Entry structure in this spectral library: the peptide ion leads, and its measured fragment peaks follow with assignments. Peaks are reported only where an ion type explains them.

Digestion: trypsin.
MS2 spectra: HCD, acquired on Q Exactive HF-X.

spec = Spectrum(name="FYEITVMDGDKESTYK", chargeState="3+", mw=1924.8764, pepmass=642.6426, m_z=[120.083, 129.104, 130.088, 136.078, 147.115, 283.148, 311.144, 326.176, 344.188, 440.187, 587.262, 636.799, 687.325, 743.867, 799.386, 808.395, 927.453, 1042.485, 1173.526], rel_int=[100, 16, 12, 76, 20, 97, 25, 14, 9, 12, 14, 14, 22, 18, 12, 23, 12, 20, 25], annotation=["F immonium", "y1-H2O", "y1-NH3", "Y immonium", "y1", "a2", "b2", "EIT-H2O internal", "EIT internal", "b3", "y10++", "y11++", "y12++", "y13++", "y14-H2O++", "y14++", "y8", "y9", "y10"])
Match confidence: confident, 99%

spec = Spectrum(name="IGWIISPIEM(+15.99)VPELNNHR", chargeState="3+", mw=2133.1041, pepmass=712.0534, m_z=[159.094, 171.115, 175.122, 340.191, 357.196, 427.226, 440.231, 442.289, 470.282, 487.226, 586.299, 627.809, 653.356, 732.877, 776.394, 832.935, 879.455, 978.525, 1125.561], rel_int=[90, 8, 12, 9, 65, 8, 15, 16, 22, 12, 11, 10, 10, 49, 36, 14, 100, 13, 10], annotation=["W immonium", "b2", "y1", "PIE internal", "b3", "SPIE internal", "y7++", "a4", "b4", "PIEM(+15.99) internal", "PIEM(+15.99)V internal", "y10++", "y5", "y12++", "y13++", "y14++", "y7", "y8", "y9"])
Match confidence: confident, 99%

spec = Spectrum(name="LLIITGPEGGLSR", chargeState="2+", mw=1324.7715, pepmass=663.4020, m_z=[127.089, 155.084, 175.122, 199.183, 215.142, 227.179, 256.132, 310.217, 328.228, 340.264, 358.196, 385.250, 437.231, 441.315, 489.286, 541.310, 715.383, 772.406, 873.455, 986.540, 1099.633], rel_int=[7, 6, 5, 63, 5, 100, 5, 5, 8, 39, 5, 3, 5, 6, 7, 4, 26, 51, 77, 42, 20], annotation=["GP-CO internal", "GP internal", "y1", "a2", "IT internal", "b2", "TGP internal", "IIT-H2O internal", "IIT internal", "b3", "y7++", "IITG internal", "y9++", "LIIT internal", "y5", "y11-H2O++", "y7", "y8", "y9", "y10", "y11"])
Match confidence: confident, 99%

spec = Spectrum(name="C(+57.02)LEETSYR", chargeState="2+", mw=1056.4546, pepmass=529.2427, m_z=[102.057, 133.045, 136.078, 175.122, 246.131, 274.126, 338.189, 403.171, 425.221, 520.233, 526.269, 637.302, 655.313, 766.348, 784.357, 897.444], rel_int=[5, 16, 9, 15, 100, 20, 4, 8, 9, 9, 22, 4, 30, 12, 77, 10], annotation=["E immonium", "a1", "Y immonium", "y1", "a2", "b2", "y2", "b3", "y3", "p-H2O++", "y4", "y5-H2O", "y5", "y6-H2O", "y6", "y7"])
Match confidence: confident, 99%